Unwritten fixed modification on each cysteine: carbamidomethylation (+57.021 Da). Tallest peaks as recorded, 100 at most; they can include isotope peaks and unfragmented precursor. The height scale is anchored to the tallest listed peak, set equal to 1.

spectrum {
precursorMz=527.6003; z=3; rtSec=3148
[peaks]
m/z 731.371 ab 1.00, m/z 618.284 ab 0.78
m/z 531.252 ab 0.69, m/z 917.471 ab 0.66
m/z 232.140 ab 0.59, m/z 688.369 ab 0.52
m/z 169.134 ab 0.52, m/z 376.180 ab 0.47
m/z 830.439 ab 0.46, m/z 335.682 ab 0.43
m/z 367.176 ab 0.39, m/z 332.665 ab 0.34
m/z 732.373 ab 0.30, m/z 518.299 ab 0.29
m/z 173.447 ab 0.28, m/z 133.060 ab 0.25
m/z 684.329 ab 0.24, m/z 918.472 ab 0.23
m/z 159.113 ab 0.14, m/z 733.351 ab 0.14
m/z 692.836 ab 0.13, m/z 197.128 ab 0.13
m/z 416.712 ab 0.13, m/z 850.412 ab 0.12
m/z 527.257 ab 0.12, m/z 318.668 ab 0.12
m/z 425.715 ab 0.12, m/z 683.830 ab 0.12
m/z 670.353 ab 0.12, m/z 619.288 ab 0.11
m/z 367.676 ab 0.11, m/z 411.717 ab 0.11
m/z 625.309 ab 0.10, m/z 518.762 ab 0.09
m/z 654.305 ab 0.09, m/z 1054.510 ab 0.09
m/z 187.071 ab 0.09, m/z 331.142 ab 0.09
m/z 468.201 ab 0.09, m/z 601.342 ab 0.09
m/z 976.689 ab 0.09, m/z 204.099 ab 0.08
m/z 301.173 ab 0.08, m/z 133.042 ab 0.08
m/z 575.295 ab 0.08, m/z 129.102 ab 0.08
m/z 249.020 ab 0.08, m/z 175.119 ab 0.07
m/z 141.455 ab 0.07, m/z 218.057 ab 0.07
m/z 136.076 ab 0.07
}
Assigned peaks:
* 175.12 = y1 +R
* 232.14 = y2 +G
* 531.25 = y5 +PSD
* 618.28 = y6 +S
* 731.37 = y7 +I
* 830.44 = y8 +V
* 917.47 = y9 +S
* 692.84 = y13++
* 197.13 = b2 +PV
* 332.67 = b6++
* 376.18 = b7++ +S
* 425.72 = b8++ +V
* 518.76 = y10-H2O++
* 683.83 = y13-H2O++
* 684.33 = y13-NH3++
* 733.35 = b7-H2O
* 367.18 = b7-H2O++
* 416.71 = b8-H2O++
* 169.13 = a2
* 218.06 = internal-CG
* 331.14 = internal-CGL
* 468.20 = internal-CGLH
* 133.04 = imm C(cam)
* 367.68 = b7-H2O++ M+1
* 619.29 = y6 M+1
* 732.37 = y7 M+1
* 918.47 = y9 M+1
Proposed peptide: PVCGLHSVISPSDGR [probable, 90%]
Elemental formula: C66H109N21O22S | Theoretical neutral mass: 1579.7777 Da | Explained intensity: 69% | Order taken from the database: P1-V2, C3-H6, P11-D13

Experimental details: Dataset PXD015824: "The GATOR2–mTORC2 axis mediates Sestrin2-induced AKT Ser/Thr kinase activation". Biological source: Homo sapiens. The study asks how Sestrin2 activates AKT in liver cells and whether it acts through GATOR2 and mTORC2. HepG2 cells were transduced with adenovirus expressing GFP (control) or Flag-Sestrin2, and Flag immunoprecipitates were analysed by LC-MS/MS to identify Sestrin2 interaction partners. The digestion used trypsin. Spectra were recorded on Orbitrap Fusion using HCD fragmentation.